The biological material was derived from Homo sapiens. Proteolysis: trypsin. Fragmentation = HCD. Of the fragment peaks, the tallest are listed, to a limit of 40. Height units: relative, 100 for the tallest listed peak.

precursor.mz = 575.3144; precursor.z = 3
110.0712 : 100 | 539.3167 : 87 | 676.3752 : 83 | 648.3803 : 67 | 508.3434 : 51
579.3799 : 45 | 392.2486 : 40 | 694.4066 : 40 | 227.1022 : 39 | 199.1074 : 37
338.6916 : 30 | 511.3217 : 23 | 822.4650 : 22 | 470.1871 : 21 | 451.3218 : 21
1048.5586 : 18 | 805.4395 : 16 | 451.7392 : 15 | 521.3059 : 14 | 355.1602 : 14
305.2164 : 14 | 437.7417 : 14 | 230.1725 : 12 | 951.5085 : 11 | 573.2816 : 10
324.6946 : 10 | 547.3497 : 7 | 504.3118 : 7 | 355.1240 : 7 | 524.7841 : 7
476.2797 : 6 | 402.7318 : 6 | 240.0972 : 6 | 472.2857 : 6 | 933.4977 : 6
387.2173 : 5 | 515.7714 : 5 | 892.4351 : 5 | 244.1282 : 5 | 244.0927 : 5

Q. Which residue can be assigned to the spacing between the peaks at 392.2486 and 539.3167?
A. They sit 147.0681 apart, and that matches phenylalanine (F) (residue mass 147.0684).

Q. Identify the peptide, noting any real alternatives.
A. [+304.2071]-SFHPEQDAGK[+304.2071]
Probability correct: 0.99

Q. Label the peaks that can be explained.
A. 451.3218 y1 | 508.3434 y2 | 579.3799 y3 | 694.4066 y4 | 822.4650 y5 | 951.5085 y6 | 1048.5586 y7 | 524.7841 y7²⁺ | 392.2486 b1 | 539.3167 b2 | 676.3752 b3 | 338.6916 b3²⁺ | 387.2173 b4²⁺ | 451.7392 b5²⁺ | 515.7714 b6²⁺ | 573.2816 b7²⁺ | 805.4395 y5-NH3 | 402.7318 y5-H2O²⁺ | 933.4977 y6-H2O | 521.3059 b2-H2O | 511.3217 a2 | 648.3803 a3 | 199.1074 PE-CO internal | 227.1022 PE internal | 244.0927 QD internal | 355.1602 PEQ internal | 470.1871 PEQD internal | 110.0712 imm H | 305.2164 whole tag